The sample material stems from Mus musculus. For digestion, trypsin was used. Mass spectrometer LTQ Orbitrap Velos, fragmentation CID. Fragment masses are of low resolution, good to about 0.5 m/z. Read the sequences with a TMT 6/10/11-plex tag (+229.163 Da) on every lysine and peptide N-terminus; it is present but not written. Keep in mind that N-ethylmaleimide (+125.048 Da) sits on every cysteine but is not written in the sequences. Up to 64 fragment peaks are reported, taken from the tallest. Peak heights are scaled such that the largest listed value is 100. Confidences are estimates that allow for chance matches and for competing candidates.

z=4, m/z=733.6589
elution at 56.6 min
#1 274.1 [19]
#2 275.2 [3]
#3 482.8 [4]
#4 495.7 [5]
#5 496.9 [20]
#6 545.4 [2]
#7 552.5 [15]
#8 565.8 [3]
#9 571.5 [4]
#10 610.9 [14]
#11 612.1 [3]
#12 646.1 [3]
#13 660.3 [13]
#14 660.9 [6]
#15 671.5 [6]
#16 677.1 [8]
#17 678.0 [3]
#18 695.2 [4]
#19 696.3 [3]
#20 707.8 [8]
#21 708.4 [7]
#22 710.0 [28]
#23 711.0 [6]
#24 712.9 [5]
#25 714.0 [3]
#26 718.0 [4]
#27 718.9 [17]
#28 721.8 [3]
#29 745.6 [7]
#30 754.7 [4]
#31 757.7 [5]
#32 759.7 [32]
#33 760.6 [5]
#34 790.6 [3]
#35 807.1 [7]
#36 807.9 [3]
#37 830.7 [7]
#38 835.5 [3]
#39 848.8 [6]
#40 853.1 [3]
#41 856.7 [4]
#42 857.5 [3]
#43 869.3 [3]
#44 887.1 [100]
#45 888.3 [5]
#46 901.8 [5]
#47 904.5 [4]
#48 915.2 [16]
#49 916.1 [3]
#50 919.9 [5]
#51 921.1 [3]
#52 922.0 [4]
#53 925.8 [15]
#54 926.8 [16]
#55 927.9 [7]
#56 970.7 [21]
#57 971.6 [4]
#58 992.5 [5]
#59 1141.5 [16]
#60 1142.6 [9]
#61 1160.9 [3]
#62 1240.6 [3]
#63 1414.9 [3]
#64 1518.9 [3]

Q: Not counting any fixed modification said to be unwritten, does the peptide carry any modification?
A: None to report.

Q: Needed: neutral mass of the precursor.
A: Evaluating 4 × (m/z − 1.00728) gives 2930.606 Da.

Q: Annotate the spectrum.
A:
y2: 274.1
b7 2+: 496.9
b8 2+: 545.4
y7 2+: 552.5
b9 2+: 610.9
b10 2+: 660.3
y10 2+: 707.8
b11 2+: 710.0
y11 2+: 757.7
b12 2+: 759.7
y12 2+: 807.1
y13 2+: 856.7
b20 3+: 887.1
b15 2+: 915.2
y14 2+: 922.0
y15 2+: 970.7
b7: 992.5
y10: 1414.9

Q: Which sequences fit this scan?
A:
* RPEGPPEPMVVVPVDVEKEDVR [near certain]

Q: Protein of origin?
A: Protein-tyrosine kinase 2-beta (Ptk2b, Q9QVP9), residues 18 to 39.

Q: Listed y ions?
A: y2, y7, y10, y11, y12, y13, y14 and y15.